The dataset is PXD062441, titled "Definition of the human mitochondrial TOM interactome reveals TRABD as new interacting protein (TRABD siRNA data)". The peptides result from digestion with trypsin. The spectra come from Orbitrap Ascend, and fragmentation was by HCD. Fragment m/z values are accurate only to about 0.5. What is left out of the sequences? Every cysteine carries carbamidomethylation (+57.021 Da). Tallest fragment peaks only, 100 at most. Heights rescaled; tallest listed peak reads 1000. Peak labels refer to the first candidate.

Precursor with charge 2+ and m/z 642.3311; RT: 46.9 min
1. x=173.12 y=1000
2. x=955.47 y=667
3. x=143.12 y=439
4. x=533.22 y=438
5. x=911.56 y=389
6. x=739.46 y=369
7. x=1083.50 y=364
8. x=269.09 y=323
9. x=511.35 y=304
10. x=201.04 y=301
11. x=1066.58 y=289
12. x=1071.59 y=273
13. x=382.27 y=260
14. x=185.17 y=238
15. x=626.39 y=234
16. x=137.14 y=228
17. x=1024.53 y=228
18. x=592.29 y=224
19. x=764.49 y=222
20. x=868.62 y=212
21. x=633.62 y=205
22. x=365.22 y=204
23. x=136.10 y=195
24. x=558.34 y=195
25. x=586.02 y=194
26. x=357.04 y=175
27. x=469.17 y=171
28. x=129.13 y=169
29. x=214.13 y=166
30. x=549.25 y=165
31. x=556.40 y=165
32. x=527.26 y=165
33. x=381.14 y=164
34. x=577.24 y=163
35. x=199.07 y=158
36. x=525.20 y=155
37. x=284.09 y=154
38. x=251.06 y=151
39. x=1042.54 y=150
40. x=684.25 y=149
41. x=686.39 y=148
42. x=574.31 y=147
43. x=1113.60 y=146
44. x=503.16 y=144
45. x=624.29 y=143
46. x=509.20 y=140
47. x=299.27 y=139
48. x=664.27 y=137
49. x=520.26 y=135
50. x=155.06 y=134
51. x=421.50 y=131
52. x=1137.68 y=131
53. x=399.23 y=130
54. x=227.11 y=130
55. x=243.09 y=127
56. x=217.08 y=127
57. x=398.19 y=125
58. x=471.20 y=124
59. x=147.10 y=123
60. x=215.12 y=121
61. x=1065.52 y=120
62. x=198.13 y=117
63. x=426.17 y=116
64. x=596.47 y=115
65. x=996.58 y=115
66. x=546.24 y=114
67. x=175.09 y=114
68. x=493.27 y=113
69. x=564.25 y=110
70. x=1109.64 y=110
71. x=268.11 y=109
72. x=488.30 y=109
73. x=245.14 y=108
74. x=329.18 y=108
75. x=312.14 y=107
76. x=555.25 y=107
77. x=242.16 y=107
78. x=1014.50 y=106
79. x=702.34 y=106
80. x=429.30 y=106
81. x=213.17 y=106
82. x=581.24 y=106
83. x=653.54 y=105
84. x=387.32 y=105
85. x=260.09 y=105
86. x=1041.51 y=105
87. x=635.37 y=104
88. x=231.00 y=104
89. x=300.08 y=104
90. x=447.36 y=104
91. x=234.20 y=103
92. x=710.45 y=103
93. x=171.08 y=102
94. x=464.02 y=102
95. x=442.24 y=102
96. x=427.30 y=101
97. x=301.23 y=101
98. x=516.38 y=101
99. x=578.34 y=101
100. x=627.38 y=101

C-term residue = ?
Lysine [K].

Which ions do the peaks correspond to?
{"y1-H2O": 137.14, "y1": 155.06, "a2": 173.12, "b2": 201.04, "y2": 269.09, "b3-NH3": 312.14, "b3": 329.18, "y3-NH3": 365.22, "y3": 382.27, "b4-H2O": 398.19, "b4-NH3": 399.23, "y4-H2O": 493.27, "y4": 511.35, "b5-H2O": 527.26, "y5": 626.39, "y5 M+1": 627.38, "precursor-H2O 2+": 633.62, "y6": 739.46, "y8": 955.47, "y9-H2O": 1065.52, "y9": 1083.50}

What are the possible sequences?
SLQSELDEINK(+8)
Probability correct: 99%
Alternative assignments: none

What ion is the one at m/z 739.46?
You are looking at y6 at m/z 739.46, which corresponds to the last 6 residues (LDEINK), charge 1+.